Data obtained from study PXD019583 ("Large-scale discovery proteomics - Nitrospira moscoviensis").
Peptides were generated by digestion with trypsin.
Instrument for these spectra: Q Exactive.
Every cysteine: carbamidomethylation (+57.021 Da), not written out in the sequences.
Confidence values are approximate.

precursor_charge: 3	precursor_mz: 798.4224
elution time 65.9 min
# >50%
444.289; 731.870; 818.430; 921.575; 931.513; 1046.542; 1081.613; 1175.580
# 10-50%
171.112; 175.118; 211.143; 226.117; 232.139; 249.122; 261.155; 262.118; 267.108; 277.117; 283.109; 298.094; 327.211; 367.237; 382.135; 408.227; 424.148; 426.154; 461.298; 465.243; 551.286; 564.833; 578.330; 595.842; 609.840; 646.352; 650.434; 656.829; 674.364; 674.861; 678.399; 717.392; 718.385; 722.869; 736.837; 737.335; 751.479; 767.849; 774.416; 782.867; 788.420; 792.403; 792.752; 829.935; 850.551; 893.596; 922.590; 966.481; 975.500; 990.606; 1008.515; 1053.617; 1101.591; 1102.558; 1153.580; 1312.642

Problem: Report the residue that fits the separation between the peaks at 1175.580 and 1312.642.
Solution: It works out to 137.062, which fits histidine (H) (residue mass 137.059).

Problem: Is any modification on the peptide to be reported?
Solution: No reportable modification.

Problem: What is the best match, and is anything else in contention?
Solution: LGRPLITVACHEDLTASDLVGR
Confidence in the match: 99%

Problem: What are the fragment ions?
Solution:
  171.112 b2
  175.118 y1
  211.143 int(PL)
  232.139 y2
  267.108 int(HE)
  298.094 int(CH)
  327.211 b3
  367.237 b7-H2O²⁺
  382.135 int(HED)
  444.289 y4
  461.298 b9²⁺
  609.840 b11²⁺
  646.352 y6
  650.434 b6
  656.829 y12²⁺
  674.364 b12²⁺
  674.861 b12²⁺ M+1
  717.392 y7
  722.869 b13-H2O²⁺
  731.870 b13²⁺
  736.837 y13²⁺
  737.335 y13²⁺ M+1
  751.479 b7
  788.420 b14²⁺
  792.403 precursor-H2O³⁺
  792.752 precursor-NH3³⁺
  818.430 y8
  829.935 b15-H2O²⁺
  850.551 b8
  921.575 b9
  931.513 y9
  966.481 b18-H2O²⁺
  975.500 b18²⁺
  1046.542 y10
  1053.617 a10
  1081.613 b10
  1175.580 y11
  1312.642 y12

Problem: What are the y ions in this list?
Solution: y1, y2, y4, y6, y7, y8, y9, y10, y11, y12 and y13.